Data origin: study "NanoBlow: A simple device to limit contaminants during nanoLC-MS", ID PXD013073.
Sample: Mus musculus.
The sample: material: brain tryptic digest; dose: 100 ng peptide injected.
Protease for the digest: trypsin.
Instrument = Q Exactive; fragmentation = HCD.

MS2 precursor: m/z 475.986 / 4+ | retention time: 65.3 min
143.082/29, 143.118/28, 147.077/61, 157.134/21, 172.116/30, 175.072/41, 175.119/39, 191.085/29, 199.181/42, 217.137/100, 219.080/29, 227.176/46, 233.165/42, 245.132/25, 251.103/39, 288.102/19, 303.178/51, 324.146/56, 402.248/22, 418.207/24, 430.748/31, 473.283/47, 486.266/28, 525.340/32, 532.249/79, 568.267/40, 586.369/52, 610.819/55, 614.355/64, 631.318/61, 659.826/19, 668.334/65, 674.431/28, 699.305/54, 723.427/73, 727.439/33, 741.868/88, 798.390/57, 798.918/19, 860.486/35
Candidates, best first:
1. SSMLFDTMQHHLALNR (99%)
Calculated mass: 1899.9084 Da | Protein's organism: Mus musculus | Neutral mass: 1899.915 Da | Order not shown by the fragments: M3-L4, T7-Q9, L14-N15
Peak annotations:
143.082/29 = ?, 143.118/28 = ?, 147.077/61 = a2, 157.134/21 = ?, 172.116/30 = ?, 175.072/41 = b2, 175.119/39 = y1, 191.085/29 = ?, 199.181/42 = ?, 217.137/100 = ?, 219.080/29 = ?, 227.176/46 = ?, 233.165/42 = ?, 245.132/25 = ?, 251.103/39 = ?, 288.102/19 = b3-H2O, 303.178/51 = ?, 324.146/56 = ?, 402.248/22 = y3, 418.207/24 = ?, 430.748/31 = y7 2+, 473.283/47 = y4, 486.266/28 = y8-NH3 2+, 525.340/32 = ?, 532.249/79 = ?, 568.267/40 = ?, 586.369/52 = y5, 610.819/55 = y10 2+, 614.355/64 = ?, 631.318/61 = ?, 659.826/19 = y11-NH3 2+, 668.334/65 = y11 2+, 674.431/28 = ?, 699.305/54 = ?, 723.427/73 = y6, 727.439/33 = ?, 741.868/88 = y12 2+, 798.390/57 = ?, 798.918/19 = ?, 860.486/35 = y7